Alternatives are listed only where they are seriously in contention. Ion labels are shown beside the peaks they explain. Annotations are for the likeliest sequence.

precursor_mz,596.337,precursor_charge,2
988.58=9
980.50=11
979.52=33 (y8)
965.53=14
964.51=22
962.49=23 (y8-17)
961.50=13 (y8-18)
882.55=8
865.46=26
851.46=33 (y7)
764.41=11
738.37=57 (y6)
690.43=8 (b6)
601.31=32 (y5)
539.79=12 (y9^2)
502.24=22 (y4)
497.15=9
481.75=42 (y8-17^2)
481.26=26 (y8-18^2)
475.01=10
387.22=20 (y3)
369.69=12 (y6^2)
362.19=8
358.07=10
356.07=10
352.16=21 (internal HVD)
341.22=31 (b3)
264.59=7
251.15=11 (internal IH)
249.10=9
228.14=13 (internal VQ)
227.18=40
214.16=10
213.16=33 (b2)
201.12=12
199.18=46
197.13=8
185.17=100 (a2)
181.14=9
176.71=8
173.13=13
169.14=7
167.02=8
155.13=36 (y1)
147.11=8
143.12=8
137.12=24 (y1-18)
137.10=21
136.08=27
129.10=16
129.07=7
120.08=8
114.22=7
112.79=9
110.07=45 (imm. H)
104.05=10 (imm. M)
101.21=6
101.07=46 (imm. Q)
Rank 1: LVQIHVDTMK(+8) (99%)
Modifications: a heavy SILAC label on K10 | Calculated mass: 1190.6573 Da | Matched intensity: 61% | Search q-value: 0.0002 | Source protein: Deoxynucleoside triphosphate triphosphohydrolase SAMHD1 (SAMHD1, Q9Y3Z3) | Organism: Homo sapiens | Measured neutral mass: 1190.659 Da

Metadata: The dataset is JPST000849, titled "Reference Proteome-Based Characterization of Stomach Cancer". The sample originates from Homo sapiens. Sample details: strain: SNU-16; material: cells; health: stomach cancer; fraction: fraction 6. The protease here was trypsin. The measurements used Q Exactive as the mass spectrometer and HCD for fragmentation.